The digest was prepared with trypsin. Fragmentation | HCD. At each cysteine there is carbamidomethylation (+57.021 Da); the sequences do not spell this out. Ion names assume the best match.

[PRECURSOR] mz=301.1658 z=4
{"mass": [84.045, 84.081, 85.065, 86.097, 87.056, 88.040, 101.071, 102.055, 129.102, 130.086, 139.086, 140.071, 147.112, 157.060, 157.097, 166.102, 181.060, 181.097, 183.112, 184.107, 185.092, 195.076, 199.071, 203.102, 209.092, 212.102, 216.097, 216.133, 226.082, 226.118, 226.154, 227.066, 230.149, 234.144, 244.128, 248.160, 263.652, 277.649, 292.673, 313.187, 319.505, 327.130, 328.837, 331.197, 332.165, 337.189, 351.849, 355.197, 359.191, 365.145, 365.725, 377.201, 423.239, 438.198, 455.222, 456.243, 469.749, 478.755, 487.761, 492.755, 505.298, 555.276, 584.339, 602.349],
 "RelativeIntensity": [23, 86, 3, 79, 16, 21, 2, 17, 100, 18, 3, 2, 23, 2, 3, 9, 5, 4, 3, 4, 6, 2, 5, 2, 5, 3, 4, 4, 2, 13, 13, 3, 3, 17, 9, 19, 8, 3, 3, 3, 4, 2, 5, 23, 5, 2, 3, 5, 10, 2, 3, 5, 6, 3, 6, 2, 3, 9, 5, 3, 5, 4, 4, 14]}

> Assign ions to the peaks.
mz,ion
147.11,y(1)
248.16,y(2)
377.20,y(3)
505.30,y(4)
602.35,y(5)
365.73,y(6)(2+)
423.24,y(7)(2+)
487.76,y(8)(2+)
129.10,y(1)-H2O
130.09,y(1)-NH3
230.15,y(2)-H2O
359.19,y(3)-H2O
584.34,y(5)-H2O
292.67,y(5)-H2O(2+)
478.76,y(8)-H2O(2+)
337.19,int(PKE-H2O)
355.20,int(PKE)
456.24,int(PKET)
84.05,immonium E-H2O
84.08,immonium K-NH3
86.10,immonium L/I
87.06,immonium N
88.04,immonium D
102.06,immonium E

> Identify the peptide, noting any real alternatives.
- LNEDKPKETK	0.99

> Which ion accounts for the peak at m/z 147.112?
At m/z 147.112: y(1), corresponding to the last residue (K), charge 1+.